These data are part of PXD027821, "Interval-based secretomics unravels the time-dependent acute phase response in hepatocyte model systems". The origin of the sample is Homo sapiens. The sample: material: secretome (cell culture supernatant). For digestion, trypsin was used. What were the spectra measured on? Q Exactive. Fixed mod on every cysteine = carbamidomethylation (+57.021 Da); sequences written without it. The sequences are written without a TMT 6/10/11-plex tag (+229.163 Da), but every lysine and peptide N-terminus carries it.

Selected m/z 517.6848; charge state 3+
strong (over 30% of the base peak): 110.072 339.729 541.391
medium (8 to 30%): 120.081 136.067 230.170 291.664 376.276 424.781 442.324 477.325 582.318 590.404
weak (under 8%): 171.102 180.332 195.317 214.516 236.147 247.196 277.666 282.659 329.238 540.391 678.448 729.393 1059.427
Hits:
#1 VLVHLGLLTK, probability 99%
Elemental formula: C68[13C]8H133N15[15N]2O16 | Theoretical neutral mass: 1550.0325 Da | Intensity explained: 70% | Cleavages seen: 8 of 9 | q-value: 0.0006 | Taxon: Homo sapiens | Measured neutral mass: 1550.033 Da | Order not shown by the fragments: L5-G6
Peak assignments: y1 at 376.276, y2 at 477.325, y3 at 590.404, b1 at 329.238, b2 at 442.324, b3 at 541.391, b4 at 678.448, b4(2+) at 339.729, b6(2+) at 424.781, imm. H at 110.072, cleaved tag at 230.170